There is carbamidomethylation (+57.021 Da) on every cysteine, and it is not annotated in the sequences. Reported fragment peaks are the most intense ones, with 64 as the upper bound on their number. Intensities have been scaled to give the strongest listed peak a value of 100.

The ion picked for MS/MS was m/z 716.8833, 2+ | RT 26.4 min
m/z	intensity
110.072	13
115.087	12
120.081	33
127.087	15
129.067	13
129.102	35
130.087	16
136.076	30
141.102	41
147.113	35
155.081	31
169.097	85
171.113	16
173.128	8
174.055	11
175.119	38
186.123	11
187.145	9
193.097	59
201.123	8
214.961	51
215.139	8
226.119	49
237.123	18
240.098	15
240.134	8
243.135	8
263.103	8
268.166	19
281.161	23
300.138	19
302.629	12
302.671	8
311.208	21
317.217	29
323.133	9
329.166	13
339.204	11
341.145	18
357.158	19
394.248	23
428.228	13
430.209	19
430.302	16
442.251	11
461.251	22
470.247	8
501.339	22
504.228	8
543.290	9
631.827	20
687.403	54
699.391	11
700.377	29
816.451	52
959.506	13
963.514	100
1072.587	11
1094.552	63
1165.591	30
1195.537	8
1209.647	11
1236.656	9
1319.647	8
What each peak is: y1 +K = 147.11; y3 +GL = 317.22; y4 +L = 430.30; y5 +A = 501.34; y7 +GE = 687.40; y8 +E = 816.45; y9 +F = 963.51; y10 +M = 1094.55; y11 +A = 1165.59; y12++ +P = 631.83; b2 +IG = 171.11; b3 +P = 268.17; b4 +A = 339.20; b5 +M = 470.25; y1-H2O = 129.10; y1-NH3 = 130.09; a4 = 311.21; a5 = 442.25; int GPA = 226.12; int PAM = 300.14; int GPAM = 357.16; F immonium = 120.08
Proposed peptide: IGPAMFEGEALGLK
Confidence in the match: 99%
Mods: none; Molecular formula: C65H105N15O19S; Intensity explained: 47%; Backbone bonds with an ion: 10 of 13; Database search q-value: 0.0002; Source protein: Protein-ribulosamine 3-kinase, chloroplastic (LOC100846855, A0A0Q3HMB5); Location: 100-113; Protein's organism: Brachypodium distachyon

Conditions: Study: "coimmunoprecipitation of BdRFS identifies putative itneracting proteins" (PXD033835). Sample: Brachypodium distachyon. The study looks for proteins that interact with the Brachypodium distachyon Regulator of Stress and Flowering protein (BdRFS) in healthy leaf tissue. An N-terminally His-SUMO-tagged BdRFS, truncated by its first 45 residues to make it soluble, was used as bait for co-immunoprecipitation, and the eluted proteins were identified by LC-MS/MS. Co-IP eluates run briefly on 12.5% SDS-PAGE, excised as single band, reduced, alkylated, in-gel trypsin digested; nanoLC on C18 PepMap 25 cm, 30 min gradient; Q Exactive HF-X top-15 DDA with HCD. Experimental condition: material: leaf; health: healthy; extract: co-immunoprecipitation eluate, in-gel trypsin digest. Protease for the digest: trypsin. The peptide ions were fragmented by HCD.